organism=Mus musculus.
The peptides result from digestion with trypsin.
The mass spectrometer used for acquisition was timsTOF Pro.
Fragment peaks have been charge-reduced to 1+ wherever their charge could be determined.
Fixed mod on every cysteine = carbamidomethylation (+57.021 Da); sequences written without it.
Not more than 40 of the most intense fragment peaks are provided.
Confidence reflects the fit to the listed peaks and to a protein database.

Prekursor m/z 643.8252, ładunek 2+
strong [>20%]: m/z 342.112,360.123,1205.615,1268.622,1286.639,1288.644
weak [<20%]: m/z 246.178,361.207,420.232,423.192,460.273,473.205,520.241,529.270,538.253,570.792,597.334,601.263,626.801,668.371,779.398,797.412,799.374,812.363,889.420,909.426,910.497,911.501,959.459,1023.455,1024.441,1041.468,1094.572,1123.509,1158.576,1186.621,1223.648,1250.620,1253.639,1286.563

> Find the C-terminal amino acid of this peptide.
Lysine, i.e. K.

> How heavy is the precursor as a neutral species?
First m/z − 1.00728, then × 2: 1285.636 Da.

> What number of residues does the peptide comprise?
Peptide length = 11 residues.

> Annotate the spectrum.
y2 (246.178), b3-NH3 (360.123), y3 (361.207), y4 (460.273), b4-NH3 (473.205), y9++ (529.270), y10-H2O++ (570.792), y5 (597.334), b5-H2O (601.263), y6 (668.371), y7-H2O (779.398), y7 (797.412), y8 (910.497), b9-H2O (1023.455), b9-NH3 (1024.441), b9 (1041.468), b10-NH3 (1123.509), y10 (1158.576), parent (1286.639)

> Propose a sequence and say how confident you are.
* QTM[Oxidation]IEAHVDVK: confident, 99%